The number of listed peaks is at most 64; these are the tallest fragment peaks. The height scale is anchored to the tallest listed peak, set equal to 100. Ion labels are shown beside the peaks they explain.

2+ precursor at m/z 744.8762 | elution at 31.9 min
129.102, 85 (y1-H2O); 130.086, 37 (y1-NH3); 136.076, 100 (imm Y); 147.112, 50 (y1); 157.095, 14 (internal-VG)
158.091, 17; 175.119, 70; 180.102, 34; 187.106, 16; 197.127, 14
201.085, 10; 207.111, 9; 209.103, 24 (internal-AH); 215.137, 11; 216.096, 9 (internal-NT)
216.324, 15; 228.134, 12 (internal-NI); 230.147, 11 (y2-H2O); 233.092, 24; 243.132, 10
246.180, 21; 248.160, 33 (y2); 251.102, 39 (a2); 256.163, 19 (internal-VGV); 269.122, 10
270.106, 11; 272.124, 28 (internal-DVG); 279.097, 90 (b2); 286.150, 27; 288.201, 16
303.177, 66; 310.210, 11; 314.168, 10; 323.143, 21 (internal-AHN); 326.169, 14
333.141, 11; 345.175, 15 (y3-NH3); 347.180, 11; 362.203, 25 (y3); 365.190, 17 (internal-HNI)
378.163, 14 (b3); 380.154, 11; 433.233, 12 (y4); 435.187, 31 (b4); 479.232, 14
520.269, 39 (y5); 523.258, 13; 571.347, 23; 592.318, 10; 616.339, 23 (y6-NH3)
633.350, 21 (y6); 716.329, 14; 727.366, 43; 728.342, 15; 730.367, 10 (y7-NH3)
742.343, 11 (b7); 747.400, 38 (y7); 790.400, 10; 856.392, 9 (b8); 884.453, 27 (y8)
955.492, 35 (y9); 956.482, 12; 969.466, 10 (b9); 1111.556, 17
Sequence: YDVGVAHNISANTK (firm, 99%)
Mods: none
Molecular formula: C64H101N19O22
Monoisotopic mass: 1487.7369 Da
Explained intensity: 59%
Bond coverage: 12 of 13
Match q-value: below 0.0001
From protein: Probable amidohydrolase (PMI1259, B4F2U7)
Residues: 289-302
Protein's organism: Proteus mirabilis
Observed mass: 1487.738 Da
Residues whose order the peaks leave open: Y1-D2

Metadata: The study covers Candida albicans and Proteus mirabilis HI4320. Experimental condition: strain: HI4320; medium: KBM cell culture medium; treatment: none (unconditioned medium); time: 5 h. The proteins were cleaved with trypsin. For these measurements the instrument was Q Exactive HF.